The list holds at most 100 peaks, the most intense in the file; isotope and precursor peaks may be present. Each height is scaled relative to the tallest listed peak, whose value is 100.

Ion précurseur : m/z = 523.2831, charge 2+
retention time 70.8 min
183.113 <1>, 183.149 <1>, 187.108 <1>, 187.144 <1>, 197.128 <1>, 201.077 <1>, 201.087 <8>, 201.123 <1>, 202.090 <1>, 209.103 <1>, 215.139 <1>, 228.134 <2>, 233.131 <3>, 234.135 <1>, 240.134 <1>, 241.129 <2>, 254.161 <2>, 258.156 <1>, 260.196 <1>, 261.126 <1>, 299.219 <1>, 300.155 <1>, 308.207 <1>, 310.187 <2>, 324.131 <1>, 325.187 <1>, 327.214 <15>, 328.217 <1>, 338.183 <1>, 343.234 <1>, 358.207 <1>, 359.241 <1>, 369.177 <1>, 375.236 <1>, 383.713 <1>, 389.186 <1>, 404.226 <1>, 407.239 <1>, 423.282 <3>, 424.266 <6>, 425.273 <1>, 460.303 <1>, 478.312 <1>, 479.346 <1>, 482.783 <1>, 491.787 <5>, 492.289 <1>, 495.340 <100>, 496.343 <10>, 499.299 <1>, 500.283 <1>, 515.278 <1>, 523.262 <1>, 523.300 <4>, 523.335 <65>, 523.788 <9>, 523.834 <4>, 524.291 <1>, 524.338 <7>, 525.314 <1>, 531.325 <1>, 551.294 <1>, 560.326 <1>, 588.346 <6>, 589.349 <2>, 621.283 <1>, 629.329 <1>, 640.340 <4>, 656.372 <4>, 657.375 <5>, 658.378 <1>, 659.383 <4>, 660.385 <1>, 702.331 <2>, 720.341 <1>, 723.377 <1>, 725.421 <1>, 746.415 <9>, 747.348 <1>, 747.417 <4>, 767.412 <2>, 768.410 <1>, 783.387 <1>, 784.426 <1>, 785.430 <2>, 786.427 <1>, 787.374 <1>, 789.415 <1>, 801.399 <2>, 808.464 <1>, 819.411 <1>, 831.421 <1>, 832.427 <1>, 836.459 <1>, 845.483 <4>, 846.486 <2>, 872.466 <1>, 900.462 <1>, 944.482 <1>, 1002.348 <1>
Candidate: AEVSAGGVSLR
Est. probability: 99%
Molecular formula: C43H76N14O16 | Theoretical neutral mass: 1044.5564 Da | Precursor error: -4.5 ppm | Backbone bonds with an ion: 6 of 10 | Precursor neutral mass: 1044.552 Da
Peak annotations: 746.42 is y8, 201.09 is b2, 588.35 is y6, 659.38 is y7, 845.48 is y9, 747.42 is y8+i, 589.35 is y6+i, 846.49 is y9+i, 660.39 is y7+i, 531.33 is y5, 300.16 is b3, 369.18 is b4-H2O, 375.24 is y3, 202.09 is b2+i, 358.21 is y3-NH3

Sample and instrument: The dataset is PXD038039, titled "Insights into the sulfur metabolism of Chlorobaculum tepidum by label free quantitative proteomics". The origin of the sample is Chlorobaculum tepidum TLS. Digestion enzyme: trypsin. Fragmented using HCD.